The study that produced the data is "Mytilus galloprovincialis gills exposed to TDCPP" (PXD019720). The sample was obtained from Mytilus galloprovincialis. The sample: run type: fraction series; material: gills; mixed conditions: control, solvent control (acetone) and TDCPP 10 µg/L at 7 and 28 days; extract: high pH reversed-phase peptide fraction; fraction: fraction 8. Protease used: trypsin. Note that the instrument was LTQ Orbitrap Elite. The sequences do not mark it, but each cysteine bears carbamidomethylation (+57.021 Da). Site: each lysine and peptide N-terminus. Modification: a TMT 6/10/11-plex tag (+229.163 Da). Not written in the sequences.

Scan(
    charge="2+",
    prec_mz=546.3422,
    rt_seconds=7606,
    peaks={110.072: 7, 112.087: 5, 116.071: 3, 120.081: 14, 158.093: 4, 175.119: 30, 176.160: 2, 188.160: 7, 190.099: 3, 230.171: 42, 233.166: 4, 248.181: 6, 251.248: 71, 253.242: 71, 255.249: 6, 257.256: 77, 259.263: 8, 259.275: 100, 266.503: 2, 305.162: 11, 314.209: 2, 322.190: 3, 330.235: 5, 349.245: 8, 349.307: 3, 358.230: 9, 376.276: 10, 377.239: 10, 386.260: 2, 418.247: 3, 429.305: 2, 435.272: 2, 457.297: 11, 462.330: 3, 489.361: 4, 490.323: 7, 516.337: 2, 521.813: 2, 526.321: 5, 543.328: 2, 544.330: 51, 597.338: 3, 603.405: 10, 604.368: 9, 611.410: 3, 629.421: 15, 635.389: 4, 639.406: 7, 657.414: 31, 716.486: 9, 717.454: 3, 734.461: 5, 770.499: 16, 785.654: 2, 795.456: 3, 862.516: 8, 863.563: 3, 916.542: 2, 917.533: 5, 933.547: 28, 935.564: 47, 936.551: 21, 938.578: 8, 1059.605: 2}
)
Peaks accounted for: 175.119 (y1), 322.190 (y2), 435.272 (y3), 635.389 (y5), 734.461 (y6), 358.230 (b2), 457.297 (b3), 544.330 (b4), 657.414 (b5), 770.499 (b6), 158.093 (y1-NH3), 305.162 (y2-NH3), 418.247 (y3-NH3), 526.321 (b4-H2O), 639.406 (b5-H2O), 330.235 (a2), 429.305 (a3), 516.337 (a4), 629.421 (a5), 314.209 (int. SII), 112.087 (imm. R-NH3), 120.081 (imm. F), 230.171 (tag ion)
Assignment: GAVSIIFR - 99%
Modified residues: only the fixed ones; Chemical formula: C48[13C]4H87N12[15N]O12; Calculated monoisotopic mass: 1090.6702 Da; Precursor mass error: -0.3 ppm; Share of listed intensity explained: 32%; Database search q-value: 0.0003; Protein match: Propionyl-CoA carboxylase beta chain, mitochondrial (MGAL_10B075948, A0A8B6EPF5); Species: Mytilus galloprovincialis; Neutral mass: 1090.670 Da; Stretches of unproven order: G1-A2